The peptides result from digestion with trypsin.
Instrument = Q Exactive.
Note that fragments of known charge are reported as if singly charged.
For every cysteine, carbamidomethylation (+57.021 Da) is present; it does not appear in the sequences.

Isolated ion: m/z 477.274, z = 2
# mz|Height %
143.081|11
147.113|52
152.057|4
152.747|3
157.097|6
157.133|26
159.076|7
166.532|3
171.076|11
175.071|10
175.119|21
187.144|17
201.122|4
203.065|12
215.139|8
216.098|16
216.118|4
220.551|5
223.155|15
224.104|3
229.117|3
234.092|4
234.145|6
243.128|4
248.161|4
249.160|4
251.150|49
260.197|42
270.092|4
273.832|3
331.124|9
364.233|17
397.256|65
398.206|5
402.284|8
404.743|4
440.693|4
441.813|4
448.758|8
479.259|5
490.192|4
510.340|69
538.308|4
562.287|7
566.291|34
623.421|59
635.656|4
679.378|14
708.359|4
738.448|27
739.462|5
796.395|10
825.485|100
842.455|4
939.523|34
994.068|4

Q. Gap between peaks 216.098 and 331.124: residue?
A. That is a gap of 115.026, so it matches aspartate (D) (residue mass 115.027).

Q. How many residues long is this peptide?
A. Number of residues: 9.

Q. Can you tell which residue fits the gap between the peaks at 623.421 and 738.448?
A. Here the gap is 115.027, a match for aspartate (D) with its residue mass of 115.027.

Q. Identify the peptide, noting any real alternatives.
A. GASDIIHIK
Chance of being right: 99%

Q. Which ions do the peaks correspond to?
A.
147.113  y1
260.197  y2
397.256  y3
510.340  y4
623.421  y5
738.448  y6
825.485  y7
448.758  y8^2
216.098  b3
331.124  b4
159.076  internal AS
175.071  internal SD-CO
201.122  internal DI-CO
203.065  internal SD
223.155  internal IH-CO
229.117  internal DI
251.150  internal IH
364.233  internal IIH
479.259  internal DIIH

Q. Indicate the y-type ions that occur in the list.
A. y1, y2, y3, y4, y5, y6, y7 and y8.

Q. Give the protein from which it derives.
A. Small ribosomal subunit protein eS4 (rps-4, Q9N3X2), residues 202 to 210.

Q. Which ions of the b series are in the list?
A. b3 and b4.

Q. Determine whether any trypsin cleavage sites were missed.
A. Missed cleavages: none.